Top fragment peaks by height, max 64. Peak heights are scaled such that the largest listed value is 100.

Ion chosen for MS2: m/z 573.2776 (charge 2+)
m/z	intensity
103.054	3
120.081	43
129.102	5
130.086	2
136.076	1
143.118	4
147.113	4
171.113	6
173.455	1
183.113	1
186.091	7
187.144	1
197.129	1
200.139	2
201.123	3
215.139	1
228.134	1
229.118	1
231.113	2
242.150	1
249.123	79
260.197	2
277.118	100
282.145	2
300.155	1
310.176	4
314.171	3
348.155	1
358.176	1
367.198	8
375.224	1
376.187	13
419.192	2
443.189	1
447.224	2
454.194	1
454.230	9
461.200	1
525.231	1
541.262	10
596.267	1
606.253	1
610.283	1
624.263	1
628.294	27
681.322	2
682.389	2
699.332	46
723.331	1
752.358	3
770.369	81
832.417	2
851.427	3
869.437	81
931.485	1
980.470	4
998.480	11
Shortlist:
1) FEVAASSSGYK, 99%
Modifications: none | Calculated mass: 1144.5401 Da | Precursor error: +0.5 ppm | Bond coverage: 10 of 10 | Taxon: Sulfurospirillum multivorans | Precursor neutral mass: 1144.541 Da | Order not shown by the fragments: none
Fragment assignments: 277.118 b2, 869.437 y9, 770.369 y8, 249.123 a2, 699.332 y7, 120.081 imm(F), 628.294 y6, 376.187 b3, 998.480 y10, 541.262 y5, 454.230 y4, 367.198 y3, 171.113 internal-VA, 129.102 y1-H2O, 143.118 internal-VA-CO, 147.113 y1, 980.470 y10-H2O, 310.176 y2, 752.358 y8-H2O, 851.427 y9-H2O, 201.123 internal-EV-CO, 282.145 internal-EVA-H2O, 447.224 b4, 681.322 y7-H2O, 130.086 y1-NH3, 610.283 y6-H2O, 242.150 internal-VAA, 229.118 internal-EV, 300.155 internal-EVA, 136.076 imm(Y), 358.176 b3-H2O

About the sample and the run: The study's record names Sulfurospirillum multivorans and Sulfurospirillum cavolei NBRC 109482. Sample details: material: cells; extract: crude extract, short SDS gel cleanup. The enzyme used for digestion was trypsin. Instrument = Orbitrap Fusion; fragmentation = HCD.